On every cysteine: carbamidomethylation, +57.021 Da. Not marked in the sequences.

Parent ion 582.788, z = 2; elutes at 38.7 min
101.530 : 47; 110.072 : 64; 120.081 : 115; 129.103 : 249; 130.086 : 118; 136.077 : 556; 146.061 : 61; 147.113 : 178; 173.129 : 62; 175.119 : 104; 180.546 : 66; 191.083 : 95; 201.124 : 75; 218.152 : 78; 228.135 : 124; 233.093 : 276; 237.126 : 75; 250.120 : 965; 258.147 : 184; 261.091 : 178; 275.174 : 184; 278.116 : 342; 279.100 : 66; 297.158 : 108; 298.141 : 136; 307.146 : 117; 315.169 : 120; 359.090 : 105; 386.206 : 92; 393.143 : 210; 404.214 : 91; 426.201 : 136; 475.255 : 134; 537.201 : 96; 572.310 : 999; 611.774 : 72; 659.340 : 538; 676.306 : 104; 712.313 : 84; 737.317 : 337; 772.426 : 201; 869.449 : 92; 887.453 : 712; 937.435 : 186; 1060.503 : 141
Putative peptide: NYDLSPAEQK (0.99)
Molecular formula: C50H77N13O19 | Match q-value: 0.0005 | Observed mass: 1163.561 Da | Order taken from the database: N1-Y2
Ion assignments: y5 at 572.310; a2 at 250.120; y8 at 887.453; Y immonium at 136.077; y6 at 659.340; b2 at 278.116; y1-H2O at 129.103; b3 at 393.143; y7 at 772.426; y2-NH3 at 258.147; y2 at 275.174; b2-NH3 at 261.091; y1 at 147.113; int(PAE) at 298.141; int(PAEQ) at 426.201; y4 at 475.255; y1-NH3 at 130.086; y8-H2O at 869.449; y3-H2O at 386.206; y3 at 404.214; int(LS) at 201.124; int(YD) at 279.100; int(LS-CO) at 173.129

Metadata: enzyme=trypsin. Spectra were acquired by HCD fragmentation; the instrument was Orbitrap Fusion Lumos.